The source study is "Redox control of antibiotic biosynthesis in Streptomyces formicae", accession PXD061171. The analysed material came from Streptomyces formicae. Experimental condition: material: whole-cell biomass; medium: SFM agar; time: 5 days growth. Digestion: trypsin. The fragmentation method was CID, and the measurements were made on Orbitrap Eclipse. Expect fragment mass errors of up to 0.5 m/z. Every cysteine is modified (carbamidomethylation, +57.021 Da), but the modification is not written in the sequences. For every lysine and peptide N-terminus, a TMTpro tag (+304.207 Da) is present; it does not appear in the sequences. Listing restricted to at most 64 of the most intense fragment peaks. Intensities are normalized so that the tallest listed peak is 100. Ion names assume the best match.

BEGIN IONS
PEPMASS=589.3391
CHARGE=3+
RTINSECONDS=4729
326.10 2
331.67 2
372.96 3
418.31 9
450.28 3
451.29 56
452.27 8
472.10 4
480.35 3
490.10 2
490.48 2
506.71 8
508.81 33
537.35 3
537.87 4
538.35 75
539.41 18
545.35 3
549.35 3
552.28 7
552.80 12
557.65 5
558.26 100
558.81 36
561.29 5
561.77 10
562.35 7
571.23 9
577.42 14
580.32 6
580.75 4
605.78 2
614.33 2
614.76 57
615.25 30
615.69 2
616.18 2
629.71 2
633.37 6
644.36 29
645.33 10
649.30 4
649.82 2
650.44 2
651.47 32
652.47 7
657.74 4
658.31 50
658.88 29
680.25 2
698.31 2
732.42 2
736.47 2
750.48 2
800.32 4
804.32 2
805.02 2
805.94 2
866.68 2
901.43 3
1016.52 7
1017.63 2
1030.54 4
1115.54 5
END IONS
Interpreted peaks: 558.26 b7^2+ | 538.35 y2 | 614.76 b8^2+ | 451.29 y1 | 658.31 b9^2+ | 508.81 b6^2+ | 651.47 y3 | 644.36 b3 | 539.41 y2 isotope | 552.80 y7-H2O^2+ | 561.77 y7^2+ | 645.33 b3 isotope | 418.31 b1 | 452.27 y1 isotope | 1016.52 b6 | 652.47 y3 isotope | 633.37 y3-H2O | 1115.54 b7 | 649.30 b9-H2O^2+ | 549.35 b7-H2O^2+ | 901.43 b5 | 1017.63 b6 isotope | 605.78 b8-H2O^2+ | 750.48 y4
Shortlist:
#1 LPEPCDVLSK | near certain, 99%
PTMs: only the fixed ones
Formula: C66[13C]14H134N14[15N]4O23S
Monoisotopic mass: 1764.9941 Da
Mass error: +0.8 ppm
Bonds covered: 7 of 9
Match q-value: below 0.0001
Residues the ladder does not order: P2-E3, P4-C5